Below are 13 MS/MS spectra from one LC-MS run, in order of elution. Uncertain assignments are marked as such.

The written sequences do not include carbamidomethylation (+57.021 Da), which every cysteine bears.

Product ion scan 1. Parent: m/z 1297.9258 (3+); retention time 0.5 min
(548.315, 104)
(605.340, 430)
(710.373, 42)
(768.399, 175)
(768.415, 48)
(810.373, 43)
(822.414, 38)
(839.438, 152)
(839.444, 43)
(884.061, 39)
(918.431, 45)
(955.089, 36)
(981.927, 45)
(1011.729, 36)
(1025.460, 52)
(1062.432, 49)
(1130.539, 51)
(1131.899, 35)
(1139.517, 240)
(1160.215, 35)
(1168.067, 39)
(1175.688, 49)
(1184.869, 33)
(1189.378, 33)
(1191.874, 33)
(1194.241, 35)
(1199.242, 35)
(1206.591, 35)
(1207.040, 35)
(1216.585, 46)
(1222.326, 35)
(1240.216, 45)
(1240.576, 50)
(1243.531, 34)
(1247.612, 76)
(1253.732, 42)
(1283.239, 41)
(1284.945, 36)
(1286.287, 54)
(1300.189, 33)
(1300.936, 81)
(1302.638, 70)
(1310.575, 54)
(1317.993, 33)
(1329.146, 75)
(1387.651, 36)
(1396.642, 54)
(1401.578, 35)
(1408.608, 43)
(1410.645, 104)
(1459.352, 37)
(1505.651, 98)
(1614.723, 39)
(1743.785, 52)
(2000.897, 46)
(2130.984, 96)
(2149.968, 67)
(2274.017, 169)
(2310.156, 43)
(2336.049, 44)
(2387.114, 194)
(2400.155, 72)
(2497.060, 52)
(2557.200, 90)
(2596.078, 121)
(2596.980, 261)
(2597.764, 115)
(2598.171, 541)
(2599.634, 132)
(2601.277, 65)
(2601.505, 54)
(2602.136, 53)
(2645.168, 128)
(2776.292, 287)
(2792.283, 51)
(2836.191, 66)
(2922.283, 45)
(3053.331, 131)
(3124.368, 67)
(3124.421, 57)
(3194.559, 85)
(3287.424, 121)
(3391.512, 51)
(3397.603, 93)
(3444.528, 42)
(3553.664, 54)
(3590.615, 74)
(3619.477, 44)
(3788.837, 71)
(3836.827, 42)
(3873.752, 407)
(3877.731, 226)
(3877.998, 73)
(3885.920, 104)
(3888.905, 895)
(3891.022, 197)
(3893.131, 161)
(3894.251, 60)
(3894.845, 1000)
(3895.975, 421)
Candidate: YHYYEYTTDVGLISEGASVEGFYNYMAYGPIYR
Certainty: good, 90%
Not ruled out: nothing close
Share of listed intensity explained: 25%
Annotated peaks: y5 = 605.340 | b20(2+) = 1139.517 | y21 = 2387.114 | y6 = 768.399 | y20 = 2274.017 | y7 = 839.438 | b26 = 3053.331 | b23 = 2645.168 | b28 = 3287.424 | y11 = 1410.645 | y4 = 548.315 | b12 = 1505.651 | b19-H2O = 2130.984 | y23 = 2557.200 | y10 = 1247.612 | b27 = 3124.368 | y14 = 1743.785 | b18(2+) = 1025.460 | y17 = 2000.897 | b25 = 2922.283 | b17(2+) = 981.927 | y13 = 1614.723 | y7-NH3 = 822.414

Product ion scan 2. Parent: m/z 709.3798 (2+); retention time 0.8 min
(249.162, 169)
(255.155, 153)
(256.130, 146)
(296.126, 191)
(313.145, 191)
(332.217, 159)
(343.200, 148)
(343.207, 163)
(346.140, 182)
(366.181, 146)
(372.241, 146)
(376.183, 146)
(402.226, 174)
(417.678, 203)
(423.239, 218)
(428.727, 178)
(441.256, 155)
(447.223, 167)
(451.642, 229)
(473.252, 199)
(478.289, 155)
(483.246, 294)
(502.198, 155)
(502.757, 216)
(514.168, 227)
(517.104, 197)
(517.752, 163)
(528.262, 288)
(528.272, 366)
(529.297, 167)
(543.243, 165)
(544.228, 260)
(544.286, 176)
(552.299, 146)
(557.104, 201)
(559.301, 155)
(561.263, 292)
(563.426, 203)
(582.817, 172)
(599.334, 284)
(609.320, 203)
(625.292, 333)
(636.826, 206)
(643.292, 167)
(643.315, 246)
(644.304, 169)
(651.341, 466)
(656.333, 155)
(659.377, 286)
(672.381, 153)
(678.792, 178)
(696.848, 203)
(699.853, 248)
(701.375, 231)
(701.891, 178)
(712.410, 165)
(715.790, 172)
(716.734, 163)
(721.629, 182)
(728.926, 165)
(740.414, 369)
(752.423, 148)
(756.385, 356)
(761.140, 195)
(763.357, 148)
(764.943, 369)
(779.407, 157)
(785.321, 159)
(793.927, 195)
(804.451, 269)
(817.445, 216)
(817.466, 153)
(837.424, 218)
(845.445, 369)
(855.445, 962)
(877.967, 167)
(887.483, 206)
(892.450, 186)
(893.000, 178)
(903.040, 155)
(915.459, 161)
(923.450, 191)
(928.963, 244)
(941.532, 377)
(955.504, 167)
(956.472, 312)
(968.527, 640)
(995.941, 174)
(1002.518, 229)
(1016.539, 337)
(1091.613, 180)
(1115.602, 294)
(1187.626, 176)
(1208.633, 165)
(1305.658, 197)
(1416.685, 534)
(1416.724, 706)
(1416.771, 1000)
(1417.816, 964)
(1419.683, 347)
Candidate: LVEGEVIDIFAVN
Certainty: good, 90%
Not ruled out: nothing close
Share of listed intensity explained: 13%
Protein match: Large ribosomal subunit protein uL23 (rplW, A0A3M7TB98)
Residues: 84-96
Annotated peaks: b8 = 855.445 | b9 = 968.527 | b7 = 740.414 | b10 = 1115.602 | b5 = 528.262 | y9-NH3 = 1002.518 | b8-H2O = 837.424 | b6-H2O = 609.320

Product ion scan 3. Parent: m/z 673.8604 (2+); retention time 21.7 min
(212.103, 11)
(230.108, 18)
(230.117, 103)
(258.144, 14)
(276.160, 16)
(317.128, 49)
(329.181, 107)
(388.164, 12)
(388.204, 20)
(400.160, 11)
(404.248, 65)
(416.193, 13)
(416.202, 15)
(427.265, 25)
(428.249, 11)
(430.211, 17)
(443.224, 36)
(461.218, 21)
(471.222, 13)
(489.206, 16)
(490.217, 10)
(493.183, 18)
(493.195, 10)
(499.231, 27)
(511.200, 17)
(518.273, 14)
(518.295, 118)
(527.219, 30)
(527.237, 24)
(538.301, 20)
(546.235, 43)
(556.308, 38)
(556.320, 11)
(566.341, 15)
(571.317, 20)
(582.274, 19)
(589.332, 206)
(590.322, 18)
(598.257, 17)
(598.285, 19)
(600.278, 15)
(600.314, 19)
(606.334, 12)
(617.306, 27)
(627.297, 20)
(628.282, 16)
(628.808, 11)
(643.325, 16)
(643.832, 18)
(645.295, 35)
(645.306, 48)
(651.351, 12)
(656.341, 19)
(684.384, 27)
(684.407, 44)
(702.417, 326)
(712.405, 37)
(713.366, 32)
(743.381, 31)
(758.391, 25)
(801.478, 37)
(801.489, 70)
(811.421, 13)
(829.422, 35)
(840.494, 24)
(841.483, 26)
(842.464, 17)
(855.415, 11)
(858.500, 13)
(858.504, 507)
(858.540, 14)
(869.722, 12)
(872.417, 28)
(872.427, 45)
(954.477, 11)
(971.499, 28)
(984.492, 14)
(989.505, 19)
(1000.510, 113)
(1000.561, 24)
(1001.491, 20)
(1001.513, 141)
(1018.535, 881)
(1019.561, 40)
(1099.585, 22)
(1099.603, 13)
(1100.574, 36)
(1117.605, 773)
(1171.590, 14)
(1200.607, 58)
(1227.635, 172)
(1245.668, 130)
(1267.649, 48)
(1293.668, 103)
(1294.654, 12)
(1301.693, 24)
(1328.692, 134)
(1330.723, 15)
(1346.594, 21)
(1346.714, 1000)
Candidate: TQVCGVLANKEK
Certainty: firm, 99%
Not ruled out: nothing close
Share of listed intensity explained: 79%
Annotated peaks: parent = 1346.714 | y9 = 1018.535 | y10 = 1117.605 | y8 = 858.504 | y6 = 702.417 | y5 = 589.332 | y11-H2O = 1227.635 | y9-NH3 = 1001.513 | y11 = 1245.668 | y4 = 518.295 | y9-H2O = 1000.510 | b3 = 329.181 | b2 = 230.117 | y3 = 404.248 | b11 = 1200.607 | VCG internal = 317.128 | b6 = 645.306 | y6-H2O = 684.407 | b5 = 546.235 | y7 = 801.478 | y10-NH3 = 1100.574 | ANKE internal = 443.224 | b8 = 829.422 | a6 = 617.306 | y8-NH3 = 841.483 | LANK internal = 427.265 | b7 = 758.391 | y8-H2O = 840.494 | y10-H2O = 1099.585 | a4 = 461.218 | b6-H2O = 627.297 | y5-H2O = 571.317 | CGVL internal = 430.211 | b4 = 489.206 | y2 = 276.160 | b6-NH3 = 628.282 | y2-H2O = 258.144 | b8-H2O = 811.421 | QVC internal = 388.164 | b2-H2O = 212.103

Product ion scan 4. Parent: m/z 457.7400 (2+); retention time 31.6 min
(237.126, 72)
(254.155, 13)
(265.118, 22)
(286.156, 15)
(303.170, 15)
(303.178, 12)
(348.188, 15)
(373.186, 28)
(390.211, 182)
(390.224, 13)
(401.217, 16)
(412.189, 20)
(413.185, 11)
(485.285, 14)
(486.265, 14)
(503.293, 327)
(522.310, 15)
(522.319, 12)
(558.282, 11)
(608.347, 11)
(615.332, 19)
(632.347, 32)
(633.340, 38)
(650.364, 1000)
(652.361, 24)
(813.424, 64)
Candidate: TYFLSAGR
Certainty: firm, 99%
Not ruled out: nothing close
Share of listed intensity explained: 91%
Protein match: DUF1735 domain-containing protein (D1632_04395, A0A3M7LEB5)
Residues: 83-90
Annotated peaks: y6 = 650.364 | y5 = 503.293 | y4 = 390.211 | a2 = 237.126 | y7 = 813.424 | y6-NH3 = 633.340 | y6-H2O = 632.347 | y4-NH3 = 373.186 | b2 = 265.118 | b3 = 412.189 | y3-NH3 = 286.156 | y5-H2O = 485.285 | y5-NH3 = 486.265 | y3 = 303.178

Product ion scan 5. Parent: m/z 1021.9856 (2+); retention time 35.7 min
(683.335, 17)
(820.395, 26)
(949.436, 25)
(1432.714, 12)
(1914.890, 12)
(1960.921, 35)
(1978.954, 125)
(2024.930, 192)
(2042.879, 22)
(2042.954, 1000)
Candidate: QFM(ox)TSEQLLEHWQGHR
Certainty: good, 90%
Not ruled out: nothing close
Share of listed intensity explained: 74%
Protein match: Damage-inducible protein DinB (D1632_06835, A0A3M7LCU8)
Residues: 10-25
Annotated peaks: parent = 2042.954 | y6 = 820.395 | y7 = 949.436 | y5 = 683.335 | y11 = 1432.714 | y15 = 1914.890

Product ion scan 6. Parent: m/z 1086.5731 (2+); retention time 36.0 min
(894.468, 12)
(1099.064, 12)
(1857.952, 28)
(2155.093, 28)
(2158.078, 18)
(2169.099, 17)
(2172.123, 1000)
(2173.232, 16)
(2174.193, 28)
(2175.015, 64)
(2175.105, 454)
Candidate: KVSPPEGNALIGDTYGAGIANK
Certainty: tentative, 60%
Not ruled out: nothing close
Annotated peaks: parent = 2172.123 | y19 = 1857.952 | y9 = 894.468

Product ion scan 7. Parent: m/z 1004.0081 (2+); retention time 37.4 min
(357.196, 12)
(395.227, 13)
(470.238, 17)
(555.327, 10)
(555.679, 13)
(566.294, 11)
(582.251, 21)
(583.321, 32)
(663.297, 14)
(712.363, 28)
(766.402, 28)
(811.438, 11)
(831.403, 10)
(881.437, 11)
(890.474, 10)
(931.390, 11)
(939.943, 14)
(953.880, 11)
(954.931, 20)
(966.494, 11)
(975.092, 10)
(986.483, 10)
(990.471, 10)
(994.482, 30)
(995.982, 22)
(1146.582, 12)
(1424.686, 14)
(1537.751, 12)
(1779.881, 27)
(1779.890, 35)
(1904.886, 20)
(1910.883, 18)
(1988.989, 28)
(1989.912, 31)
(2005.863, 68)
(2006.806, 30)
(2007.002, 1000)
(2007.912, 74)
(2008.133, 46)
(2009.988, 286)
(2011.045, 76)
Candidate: INQNIEVDLSDGGKEFTK
Certainty: good, 90%
Not ruled out: nothing close
Share of listed intensity explained: 56%
Annotated peaks: parent = 2007.002 | b5 = 583.321 | y7 = 766.402 | b6 = 712.363 | y16 = 1779.881 | b4 = 470.238 | y13 = 1424.686 | y3 = 395.227 | y14 = 1537.751 | b5-NH3 = 566.294 | b7 = 811.438 | y8 = 881.437 | a5 = 555.327

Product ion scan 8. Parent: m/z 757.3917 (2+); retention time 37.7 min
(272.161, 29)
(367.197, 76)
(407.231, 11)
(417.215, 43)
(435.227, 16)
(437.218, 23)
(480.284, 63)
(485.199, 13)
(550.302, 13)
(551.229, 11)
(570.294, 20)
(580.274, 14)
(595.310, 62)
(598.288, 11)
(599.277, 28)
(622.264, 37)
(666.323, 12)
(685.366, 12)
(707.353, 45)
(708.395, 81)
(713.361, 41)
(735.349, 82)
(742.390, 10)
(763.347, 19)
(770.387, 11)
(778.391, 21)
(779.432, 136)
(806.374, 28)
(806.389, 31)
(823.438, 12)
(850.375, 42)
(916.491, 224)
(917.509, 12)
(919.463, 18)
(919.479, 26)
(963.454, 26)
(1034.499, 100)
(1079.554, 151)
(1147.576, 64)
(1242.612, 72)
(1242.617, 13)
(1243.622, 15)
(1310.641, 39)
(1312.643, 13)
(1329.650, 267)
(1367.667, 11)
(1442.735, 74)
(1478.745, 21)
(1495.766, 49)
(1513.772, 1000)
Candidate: ALSYYHAIDIYGK
Certainty: firm, 99%
Not ruled out: nothing close
Share of listed intensity explained: 86%
Annotated peaks: parent = 1513.772 | y11 = 1329.650 | y8 = 916.491 | y9 = 1079.554 | y7 = 779.432 | b9 = 1034.499 | b6 = 735.349 | y6 = 708.395 | y3 = 367.197 | y12 = 1442.735 | b10 = 1147.576 | y4 = 480.284 | y5 = 595.310 | a6 = 707.353 | b4-H2O = 417.215 | y12-NH3(2+) = 713.361 | b11 = 1310.641 | b7 = 806.389 | b3 = 272.161 | HAID internal = 437.218 | a7 = 778.391 | a5 = 570.294 | b8 = 919.463 | b4 = 435.227 | y10 M+1 = 1243.622 | b5-H2O = 580.274 | y10 = 1242.617 | b5 = 598.288 | b12 = 1367.667 | a4 = 407.231 | SYYH internal = 551.229

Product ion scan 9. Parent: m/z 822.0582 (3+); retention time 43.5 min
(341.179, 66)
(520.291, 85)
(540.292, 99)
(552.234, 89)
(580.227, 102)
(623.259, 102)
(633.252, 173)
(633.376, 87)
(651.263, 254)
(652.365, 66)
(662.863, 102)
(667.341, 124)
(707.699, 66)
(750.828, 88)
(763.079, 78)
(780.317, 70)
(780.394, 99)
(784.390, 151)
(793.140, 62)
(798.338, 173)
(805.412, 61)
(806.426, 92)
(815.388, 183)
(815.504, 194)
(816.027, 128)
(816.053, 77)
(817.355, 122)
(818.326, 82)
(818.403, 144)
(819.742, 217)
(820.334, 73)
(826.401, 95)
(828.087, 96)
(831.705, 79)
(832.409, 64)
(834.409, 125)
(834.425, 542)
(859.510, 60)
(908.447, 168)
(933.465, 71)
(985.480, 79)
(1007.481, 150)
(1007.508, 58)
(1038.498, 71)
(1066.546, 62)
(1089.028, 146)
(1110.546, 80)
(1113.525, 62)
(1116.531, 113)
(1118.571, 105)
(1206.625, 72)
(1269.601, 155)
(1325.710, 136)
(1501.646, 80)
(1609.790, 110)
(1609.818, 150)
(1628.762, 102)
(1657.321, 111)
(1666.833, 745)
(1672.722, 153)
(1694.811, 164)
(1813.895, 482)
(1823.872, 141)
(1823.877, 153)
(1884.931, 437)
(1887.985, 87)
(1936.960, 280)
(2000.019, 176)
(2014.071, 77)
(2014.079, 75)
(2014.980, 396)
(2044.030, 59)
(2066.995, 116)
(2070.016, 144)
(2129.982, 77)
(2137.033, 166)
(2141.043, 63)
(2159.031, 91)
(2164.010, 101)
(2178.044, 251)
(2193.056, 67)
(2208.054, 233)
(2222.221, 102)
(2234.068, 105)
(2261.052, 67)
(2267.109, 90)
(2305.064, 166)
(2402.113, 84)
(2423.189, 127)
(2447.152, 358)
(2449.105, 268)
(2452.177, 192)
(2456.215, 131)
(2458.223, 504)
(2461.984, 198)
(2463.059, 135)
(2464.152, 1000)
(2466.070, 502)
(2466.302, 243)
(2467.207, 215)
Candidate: GTEYEAFGGNNPDHQTILPFTR
Certainty: good, 90%
Not ruled out: nothing close
Share of listed intensity explained: 28%
Annotated peaks: parent = 2464.152 | y15 = 1666.833 | y16 = 1813.895 | y17 = 1884.931 | b6 = 651.263 | b6-H2O = 633.252 | b7 = 798.338 | y18(2+) = 1007.481 | y14 = 1609.818 | y19(2+) = 1089.028 | b5 = 580.227 | y11(2+) = 662.863 | y19-H2O = 2159.031 | a5 = 552.234 | y5 = 633.376 | y4 = 520.291 | parent-H2O(3+) = 816.053 | b7-H2O = 780.317 | y14(2+) = 805.412

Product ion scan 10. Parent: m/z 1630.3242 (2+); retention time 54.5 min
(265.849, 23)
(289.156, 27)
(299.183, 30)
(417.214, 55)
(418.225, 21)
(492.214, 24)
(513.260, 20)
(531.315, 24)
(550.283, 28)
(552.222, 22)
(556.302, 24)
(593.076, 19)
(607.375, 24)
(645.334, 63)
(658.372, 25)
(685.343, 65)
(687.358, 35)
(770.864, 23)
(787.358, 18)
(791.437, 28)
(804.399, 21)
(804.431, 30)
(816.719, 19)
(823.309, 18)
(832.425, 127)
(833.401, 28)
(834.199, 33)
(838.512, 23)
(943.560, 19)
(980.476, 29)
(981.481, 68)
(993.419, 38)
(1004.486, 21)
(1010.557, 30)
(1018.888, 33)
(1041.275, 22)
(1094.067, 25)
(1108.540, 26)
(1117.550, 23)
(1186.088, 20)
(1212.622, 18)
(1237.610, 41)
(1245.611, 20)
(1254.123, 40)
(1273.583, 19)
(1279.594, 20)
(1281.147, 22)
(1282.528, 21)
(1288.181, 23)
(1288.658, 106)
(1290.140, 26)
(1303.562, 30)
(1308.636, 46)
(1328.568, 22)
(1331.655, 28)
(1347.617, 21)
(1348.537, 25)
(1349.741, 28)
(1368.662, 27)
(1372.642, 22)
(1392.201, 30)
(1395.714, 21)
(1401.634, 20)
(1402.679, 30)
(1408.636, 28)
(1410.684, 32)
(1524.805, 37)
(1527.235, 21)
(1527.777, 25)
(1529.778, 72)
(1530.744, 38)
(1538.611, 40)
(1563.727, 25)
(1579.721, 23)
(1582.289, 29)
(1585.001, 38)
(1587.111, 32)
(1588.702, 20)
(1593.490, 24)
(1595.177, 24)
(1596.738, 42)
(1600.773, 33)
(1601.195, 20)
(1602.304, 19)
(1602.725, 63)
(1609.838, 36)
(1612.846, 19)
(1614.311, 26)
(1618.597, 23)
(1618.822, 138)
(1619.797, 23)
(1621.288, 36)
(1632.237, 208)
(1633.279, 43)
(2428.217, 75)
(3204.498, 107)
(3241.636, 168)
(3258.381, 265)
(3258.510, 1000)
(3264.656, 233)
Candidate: TVQINEFPNNSALVNPTLAQQFSTDIQNR
Certainty: good, 90%
Not ruled out: nothing close
Share of listed intensity explained: 15%
Annotated peaks: y14 = 1618.822 | b7 = 832.425 | y22 = 2428.217 | b6 = 685.343 | y5 = 645.334 | y3 = 417.214 | parent-H2O(2+) = 1621.288 | b13-H2O = 1410.684 | y12-H2O = 1402.679 | y8 = 980.476 | y7 = 833.401 | y9 = 1108.540 | b14 = 1527.777 | b5 = 556.302

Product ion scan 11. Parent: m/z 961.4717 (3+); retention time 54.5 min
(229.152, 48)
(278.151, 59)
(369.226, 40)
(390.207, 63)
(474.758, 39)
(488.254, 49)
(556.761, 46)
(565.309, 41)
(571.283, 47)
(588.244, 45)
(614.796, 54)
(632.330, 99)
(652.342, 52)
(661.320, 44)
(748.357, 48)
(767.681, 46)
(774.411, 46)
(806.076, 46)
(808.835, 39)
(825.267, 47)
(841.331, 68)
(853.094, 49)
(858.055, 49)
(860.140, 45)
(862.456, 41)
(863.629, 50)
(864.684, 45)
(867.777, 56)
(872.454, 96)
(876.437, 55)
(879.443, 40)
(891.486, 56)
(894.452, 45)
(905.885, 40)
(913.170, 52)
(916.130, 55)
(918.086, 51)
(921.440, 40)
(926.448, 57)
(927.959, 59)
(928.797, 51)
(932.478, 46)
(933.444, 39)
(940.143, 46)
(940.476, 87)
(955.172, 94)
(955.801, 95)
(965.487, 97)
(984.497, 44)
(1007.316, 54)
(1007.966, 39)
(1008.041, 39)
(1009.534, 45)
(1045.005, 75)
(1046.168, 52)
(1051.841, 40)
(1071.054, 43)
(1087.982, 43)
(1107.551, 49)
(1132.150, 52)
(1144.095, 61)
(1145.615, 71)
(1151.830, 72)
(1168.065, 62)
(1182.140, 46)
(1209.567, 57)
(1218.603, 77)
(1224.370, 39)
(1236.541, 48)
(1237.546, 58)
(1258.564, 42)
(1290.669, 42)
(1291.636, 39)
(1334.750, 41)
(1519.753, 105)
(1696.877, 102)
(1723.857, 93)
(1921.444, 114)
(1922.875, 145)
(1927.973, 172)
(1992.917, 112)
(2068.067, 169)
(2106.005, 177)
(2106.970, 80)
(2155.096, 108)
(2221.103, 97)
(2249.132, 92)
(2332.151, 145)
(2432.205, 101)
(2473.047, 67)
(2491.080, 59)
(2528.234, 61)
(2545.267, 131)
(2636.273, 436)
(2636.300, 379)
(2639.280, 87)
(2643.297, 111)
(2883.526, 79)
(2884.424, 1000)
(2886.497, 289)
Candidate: VM(ox)GFVNILSFDDKQINTEYSALM(ox)SK
Certainty: good, 90%
Not ruled out: nothing close
Share of listed intensity explained: 19%
Protein match: 4-hydroxyphenylpyruvate dioxygenase (hppD, A0A3M7THX7)
Residues: 201-225
Annotated peaks: y23 = 2636.300 | y18 = 2106.005 | y17 = 1992.917 | y19-CH4SO = 2155.096 | y21 = 2432.205 | b8-H2O = 872.454 | parent-NH3(3+) = 955.801 | b15 = 1723.857 | parent-CH4SO(3+) M+1 = 940.476 | y18-NH3(2+) = 1045.005 | y6 = 652.342 | b10-NH3 = 1107.551 | parent-CH4SO(3+) = 940.143 | b15(2+) = 862.456 | y5 = 565.309 | y23(3+) = 879.443

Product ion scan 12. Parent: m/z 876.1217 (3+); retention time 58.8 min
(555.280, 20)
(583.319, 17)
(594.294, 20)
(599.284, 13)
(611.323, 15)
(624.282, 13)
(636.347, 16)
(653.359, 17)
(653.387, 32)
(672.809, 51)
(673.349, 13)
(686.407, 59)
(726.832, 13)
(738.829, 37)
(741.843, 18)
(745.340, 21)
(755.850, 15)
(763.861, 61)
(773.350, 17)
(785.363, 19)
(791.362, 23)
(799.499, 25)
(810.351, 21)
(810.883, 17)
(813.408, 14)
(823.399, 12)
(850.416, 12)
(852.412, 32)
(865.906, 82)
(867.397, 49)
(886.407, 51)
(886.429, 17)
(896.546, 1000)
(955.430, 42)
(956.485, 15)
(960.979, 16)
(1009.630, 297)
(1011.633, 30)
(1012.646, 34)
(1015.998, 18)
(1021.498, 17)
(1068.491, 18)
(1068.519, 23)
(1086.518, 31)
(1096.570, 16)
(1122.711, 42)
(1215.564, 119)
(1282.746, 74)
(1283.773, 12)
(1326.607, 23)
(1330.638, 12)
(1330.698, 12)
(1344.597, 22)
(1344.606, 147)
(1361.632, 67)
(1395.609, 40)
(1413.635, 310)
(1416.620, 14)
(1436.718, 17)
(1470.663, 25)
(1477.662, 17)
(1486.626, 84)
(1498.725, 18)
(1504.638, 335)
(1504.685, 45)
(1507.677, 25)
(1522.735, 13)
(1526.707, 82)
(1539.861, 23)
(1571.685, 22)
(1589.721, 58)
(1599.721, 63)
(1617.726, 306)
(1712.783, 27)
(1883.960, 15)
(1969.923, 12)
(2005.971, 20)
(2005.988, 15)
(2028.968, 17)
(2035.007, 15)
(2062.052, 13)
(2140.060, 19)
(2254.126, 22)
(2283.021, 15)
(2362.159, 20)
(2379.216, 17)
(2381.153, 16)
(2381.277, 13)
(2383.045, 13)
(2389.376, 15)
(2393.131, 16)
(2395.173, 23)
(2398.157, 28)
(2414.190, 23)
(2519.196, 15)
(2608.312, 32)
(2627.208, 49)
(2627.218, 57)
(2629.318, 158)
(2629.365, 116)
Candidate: ETYQHGGISLEECIIPISILEPK
Certainty: good, 90%
Not ruled out: nothing close
Share of listed intensity explained: 58%
Annotated peaks: y8 = 896.546 | b13 = 1504.638 | b14 = 1617.726 | y9 = 1009.630 | b12 = 1344.606 | b11 = 1215.564 | b13-H2O = 1486.626 | b15(2+) = 865.906 | y11 = 1282.746 | b14-H2O = 1599.721 | y6 = 686.407 | a14 = 1589.721 | b8 = 886.407 | b12(2+) = 672.809 | b9-H2O = 955.430 | y10 = 1122.711 | PISILE internal = 653.387 | b10 = 1086.518 | b15-H2O = 1712.783 | y7 = 799.499 | b10-H2O = 1068.519 | b12-H2O = 1326.607 | b20 = 2254.126 | y21-NH3 = 2379.216 | b11-H2O(2+) = 599.284

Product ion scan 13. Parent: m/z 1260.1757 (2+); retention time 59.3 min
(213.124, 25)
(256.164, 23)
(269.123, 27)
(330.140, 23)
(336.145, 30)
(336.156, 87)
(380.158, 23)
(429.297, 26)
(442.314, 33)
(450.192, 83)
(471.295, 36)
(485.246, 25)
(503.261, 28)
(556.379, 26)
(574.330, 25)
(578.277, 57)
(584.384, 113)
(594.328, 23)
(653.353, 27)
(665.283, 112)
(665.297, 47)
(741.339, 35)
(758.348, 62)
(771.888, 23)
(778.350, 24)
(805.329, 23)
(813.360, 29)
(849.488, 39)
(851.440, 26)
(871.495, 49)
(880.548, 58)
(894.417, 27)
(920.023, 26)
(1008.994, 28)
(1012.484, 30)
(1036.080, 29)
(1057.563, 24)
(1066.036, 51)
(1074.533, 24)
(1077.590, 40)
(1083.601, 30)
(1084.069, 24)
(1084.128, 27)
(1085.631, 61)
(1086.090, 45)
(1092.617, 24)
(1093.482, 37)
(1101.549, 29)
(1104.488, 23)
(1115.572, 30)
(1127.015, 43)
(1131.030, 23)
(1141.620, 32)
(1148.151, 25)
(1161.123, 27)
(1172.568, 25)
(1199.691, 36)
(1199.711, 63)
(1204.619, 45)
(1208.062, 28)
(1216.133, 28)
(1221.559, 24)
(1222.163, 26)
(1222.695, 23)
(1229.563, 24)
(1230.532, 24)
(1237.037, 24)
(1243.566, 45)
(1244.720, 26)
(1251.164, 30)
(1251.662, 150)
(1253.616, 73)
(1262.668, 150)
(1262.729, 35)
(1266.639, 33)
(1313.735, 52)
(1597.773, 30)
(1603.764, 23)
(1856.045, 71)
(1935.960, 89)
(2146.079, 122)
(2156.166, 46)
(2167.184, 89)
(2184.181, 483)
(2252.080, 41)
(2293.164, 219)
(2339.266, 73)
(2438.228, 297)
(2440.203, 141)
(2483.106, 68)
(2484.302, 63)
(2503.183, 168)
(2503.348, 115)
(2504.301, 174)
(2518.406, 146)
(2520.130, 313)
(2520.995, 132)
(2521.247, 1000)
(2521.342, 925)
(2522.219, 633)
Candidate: LLFPIPNKYLNLNSNLSQNPGY
Certainty: good, 90%
Not ruled out: nothing close
Share of listed intensity explained: 23%
Annotated peaks: b19 = 2184.181 | y20 = 2293.164 | parent-NH3(2+) = 1251.662 | y19 = 2146.079 | b5 = 584.384 | y6 = 665.283 | y17 = 1935.960 | b19-NH3 = 2167.184 | y3 = 336.156 | y4 = 450.192 | b10 = 1199.711 | b15(2+) = 871.495 | y10 = 1093.482 | b4 = 471.295 | b19-H2O(2+) = 1083.601 | parent-H2O(2+) = 1251.164 | PNKY internal = 503.261 | b21-NH3(2+) = 1161.123 | NPG internal = 269.123 | b19-NH3(2+) = 1084.069 | SQN internal = 330.140

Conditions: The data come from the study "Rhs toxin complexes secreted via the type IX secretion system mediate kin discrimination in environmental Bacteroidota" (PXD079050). Sample organism: Chryseobacterium nematophagum. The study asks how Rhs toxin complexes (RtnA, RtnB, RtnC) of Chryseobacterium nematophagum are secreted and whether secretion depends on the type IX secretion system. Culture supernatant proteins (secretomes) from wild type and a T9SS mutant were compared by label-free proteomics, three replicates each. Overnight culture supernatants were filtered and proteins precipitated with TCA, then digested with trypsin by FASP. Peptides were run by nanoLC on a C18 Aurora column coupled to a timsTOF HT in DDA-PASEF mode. The sample: material: culture supernatant (secreted proteins); time: overnight culture; extract: TCA precipitation. The proteins had been digested by trypsin. The instrument was timsTOF HT.